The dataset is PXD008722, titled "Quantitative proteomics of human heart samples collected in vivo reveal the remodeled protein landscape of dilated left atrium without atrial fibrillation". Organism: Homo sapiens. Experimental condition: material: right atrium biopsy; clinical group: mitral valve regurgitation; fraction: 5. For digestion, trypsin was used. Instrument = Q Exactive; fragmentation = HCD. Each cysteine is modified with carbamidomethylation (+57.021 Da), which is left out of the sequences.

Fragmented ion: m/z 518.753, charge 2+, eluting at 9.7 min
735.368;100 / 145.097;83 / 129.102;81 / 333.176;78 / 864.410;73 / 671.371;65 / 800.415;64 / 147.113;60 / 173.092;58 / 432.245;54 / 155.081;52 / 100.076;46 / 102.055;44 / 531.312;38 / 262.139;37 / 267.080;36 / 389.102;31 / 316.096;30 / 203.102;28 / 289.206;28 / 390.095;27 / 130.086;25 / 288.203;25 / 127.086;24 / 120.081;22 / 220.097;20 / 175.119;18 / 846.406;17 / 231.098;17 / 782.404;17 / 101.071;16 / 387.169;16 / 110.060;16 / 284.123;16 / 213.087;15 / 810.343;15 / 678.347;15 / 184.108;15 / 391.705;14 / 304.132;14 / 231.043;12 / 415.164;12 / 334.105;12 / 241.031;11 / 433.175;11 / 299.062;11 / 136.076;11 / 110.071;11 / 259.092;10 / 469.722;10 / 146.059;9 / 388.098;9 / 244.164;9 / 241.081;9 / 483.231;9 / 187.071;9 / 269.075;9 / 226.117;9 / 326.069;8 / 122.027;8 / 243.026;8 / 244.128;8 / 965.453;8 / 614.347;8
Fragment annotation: 102.055 immonium E | 129.102 y1-18 | 130.086 y1-17 | 145.097 a2 | 147.113 y1 | 155.081 b2-18 | 173.092 b2 | 187.071 internal-EG | 203.102 internal-TE-28 | 213.087 internal-TE-18 | 231.098 internal-TE | 244.128 y2-18 | 262.139 y2 | 284.123 b3-18 | 304.132 internal-GM[Oxidation]V | 316.096 internal-EGM[Oxidation]-18 | 333.176 y3 | 334.105 internal-EGM[Oxidation] | 432.245 y4 | 433.175 internal-EGM[Oxidation]V | 483.231 y9(2+) | 531.312 y5 | 614.347 y6-64 | 671.371 y7-64 | 678.347 y6 | 735.368 y7 | 800.415 y8-64 | 846.406 y8-18 | 864.410 y8 | 965.453 y9
Best hit: ATEGM[Oxidation]VVADK
How sure: confident
Competing matches: -
Mods: oxidation on M5
Theoretical neutral mass: 1035.4907 Da
Matched intensity: 67%
Bond coverage: 9 of 9
Protein match: Proteasome subunit beta type-7 (PSMB7, Q99436)
Position in protein: 63-72